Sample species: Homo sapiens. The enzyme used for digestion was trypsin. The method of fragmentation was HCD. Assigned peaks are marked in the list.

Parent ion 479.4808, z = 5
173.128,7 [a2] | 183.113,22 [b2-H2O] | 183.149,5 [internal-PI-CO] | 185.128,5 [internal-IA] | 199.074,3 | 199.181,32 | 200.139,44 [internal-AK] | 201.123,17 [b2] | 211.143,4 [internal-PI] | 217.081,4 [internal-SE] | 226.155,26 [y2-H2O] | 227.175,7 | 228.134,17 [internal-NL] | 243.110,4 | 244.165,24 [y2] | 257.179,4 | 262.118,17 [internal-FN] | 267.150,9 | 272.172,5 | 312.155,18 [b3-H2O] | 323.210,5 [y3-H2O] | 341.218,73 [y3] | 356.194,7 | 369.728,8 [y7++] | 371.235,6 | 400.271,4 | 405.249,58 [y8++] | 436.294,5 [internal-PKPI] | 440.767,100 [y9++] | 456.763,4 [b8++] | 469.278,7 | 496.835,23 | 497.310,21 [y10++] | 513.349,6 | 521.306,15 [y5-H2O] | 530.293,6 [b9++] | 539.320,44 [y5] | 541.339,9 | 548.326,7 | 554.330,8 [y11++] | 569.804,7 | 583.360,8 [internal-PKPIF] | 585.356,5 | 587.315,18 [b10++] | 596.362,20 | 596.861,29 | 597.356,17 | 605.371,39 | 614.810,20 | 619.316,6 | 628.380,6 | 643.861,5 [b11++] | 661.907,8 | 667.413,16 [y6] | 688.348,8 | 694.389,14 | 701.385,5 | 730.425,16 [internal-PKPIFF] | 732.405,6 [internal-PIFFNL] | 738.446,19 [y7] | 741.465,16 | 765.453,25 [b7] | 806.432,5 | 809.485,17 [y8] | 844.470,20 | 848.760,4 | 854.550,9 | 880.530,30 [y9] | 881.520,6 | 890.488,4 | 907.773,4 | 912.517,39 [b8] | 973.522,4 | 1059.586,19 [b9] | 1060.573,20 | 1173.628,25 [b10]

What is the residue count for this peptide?
It has 22 residues.

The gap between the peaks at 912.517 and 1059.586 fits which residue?
The gap equals 147.069 and corresponds to phenylalanine (F), which has a residue mass of 147.068.

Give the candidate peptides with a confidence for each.
  LSEPKPIFFNLNIAAAKPTPPK | secure